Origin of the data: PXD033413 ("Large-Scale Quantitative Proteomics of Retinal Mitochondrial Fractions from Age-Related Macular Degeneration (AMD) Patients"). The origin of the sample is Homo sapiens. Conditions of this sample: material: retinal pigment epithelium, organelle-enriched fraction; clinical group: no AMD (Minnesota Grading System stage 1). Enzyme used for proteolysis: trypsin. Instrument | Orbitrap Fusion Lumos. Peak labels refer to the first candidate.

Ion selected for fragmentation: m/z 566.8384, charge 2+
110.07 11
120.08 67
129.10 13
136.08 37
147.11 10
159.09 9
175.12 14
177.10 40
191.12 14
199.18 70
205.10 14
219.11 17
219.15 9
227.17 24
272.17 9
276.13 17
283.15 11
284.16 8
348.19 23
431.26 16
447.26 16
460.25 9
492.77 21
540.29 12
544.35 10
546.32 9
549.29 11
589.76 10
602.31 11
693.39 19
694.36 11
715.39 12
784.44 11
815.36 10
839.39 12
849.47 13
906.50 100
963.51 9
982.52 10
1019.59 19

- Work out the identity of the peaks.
  147.11 y1, 348.19 y4, 447.26 y5, 546.32 y6, 693.39 y7, 849.47 y9, 906.50 y10, 1019.59 y11, 227.17 b2, 129.10 y1-H2O, 199.18 a2, 120.08 imm. F

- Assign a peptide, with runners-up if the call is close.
  ILGGVFVVGSGK (prob. 99%)

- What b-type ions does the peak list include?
  b2.

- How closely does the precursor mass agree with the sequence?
  Using the theoretical m/z of 566.8399, one obtains an error of -2.6 ppm.

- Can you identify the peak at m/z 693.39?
  The ion observed at m/z 693.39 is y7. It represents the last 7 residues (FVVGSGK), charge 1+.